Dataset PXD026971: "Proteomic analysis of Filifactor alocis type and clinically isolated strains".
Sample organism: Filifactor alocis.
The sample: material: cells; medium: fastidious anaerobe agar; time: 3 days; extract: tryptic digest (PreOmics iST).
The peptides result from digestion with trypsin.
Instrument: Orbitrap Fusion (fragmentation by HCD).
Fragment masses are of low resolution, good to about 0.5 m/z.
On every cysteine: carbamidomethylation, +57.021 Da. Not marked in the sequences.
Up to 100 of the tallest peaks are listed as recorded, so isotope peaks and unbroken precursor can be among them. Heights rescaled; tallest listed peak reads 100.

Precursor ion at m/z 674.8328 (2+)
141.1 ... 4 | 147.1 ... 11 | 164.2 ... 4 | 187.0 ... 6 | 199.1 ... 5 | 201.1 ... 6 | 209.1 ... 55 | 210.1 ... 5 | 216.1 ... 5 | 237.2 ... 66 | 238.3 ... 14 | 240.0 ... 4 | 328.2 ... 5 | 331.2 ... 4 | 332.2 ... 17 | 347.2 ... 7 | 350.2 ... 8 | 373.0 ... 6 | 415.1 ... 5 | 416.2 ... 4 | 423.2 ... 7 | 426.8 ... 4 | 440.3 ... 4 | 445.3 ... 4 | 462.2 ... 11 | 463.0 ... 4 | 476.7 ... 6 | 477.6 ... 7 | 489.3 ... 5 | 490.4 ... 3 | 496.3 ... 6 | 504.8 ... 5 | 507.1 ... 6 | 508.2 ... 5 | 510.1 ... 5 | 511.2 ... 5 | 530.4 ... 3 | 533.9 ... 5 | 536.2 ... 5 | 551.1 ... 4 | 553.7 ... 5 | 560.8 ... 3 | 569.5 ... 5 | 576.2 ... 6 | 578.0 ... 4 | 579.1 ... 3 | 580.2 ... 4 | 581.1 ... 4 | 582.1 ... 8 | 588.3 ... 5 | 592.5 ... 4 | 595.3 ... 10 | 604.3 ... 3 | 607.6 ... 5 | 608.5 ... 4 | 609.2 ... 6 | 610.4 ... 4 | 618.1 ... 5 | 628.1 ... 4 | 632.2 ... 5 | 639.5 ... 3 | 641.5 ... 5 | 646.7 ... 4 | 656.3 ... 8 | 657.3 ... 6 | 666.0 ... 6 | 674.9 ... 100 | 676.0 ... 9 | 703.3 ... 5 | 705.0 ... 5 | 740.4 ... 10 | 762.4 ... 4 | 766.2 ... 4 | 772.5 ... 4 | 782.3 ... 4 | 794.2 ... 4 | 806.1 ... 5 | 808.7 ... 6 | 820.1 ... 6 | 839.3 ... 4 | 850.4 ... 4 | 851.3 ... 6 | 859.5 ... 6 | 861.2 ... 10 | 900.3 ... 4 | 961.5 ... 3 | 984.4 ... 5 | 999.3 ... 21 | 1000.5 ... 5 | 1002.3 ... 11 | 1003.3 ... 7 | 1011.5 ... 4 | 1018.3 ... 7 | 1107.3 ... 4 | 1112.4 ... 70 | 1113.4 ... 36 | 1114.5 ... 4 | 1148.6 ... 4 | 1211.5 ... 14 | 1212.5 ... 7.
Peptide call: HVLCVYDDLSK
Estimated probability: 99%
Mods: only the fixed ones; Calculated mass: 1347.6493 Da; Explained intensity: 45%; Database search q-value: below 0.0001; Organism: Filifactor alocis; Residues whose order the peaks leave open: L9-S10
Interpreted peaks: y1 147.1 | a2 209.1 | y2-H2O 216.1 | b2 237.2 | b3-H2O 332.2 | y3 347.2 | b3 350.2 | y4 462.2 | y4 M+1 463.0 | b4 510.1 | b5 609.2 | precursor-H2O^2 666.0 | y6 740.4 | b6 772.5 | y7 839.3 | b8-H2O 984.4 | y8 999.3 | y8 M+1 1000.5 | b8 1002.3 | b8 M+1 1003.3 | y9 1112.4 | y9 M+1 1113.4 | y10 1211.5 | y10 M+1 1212.5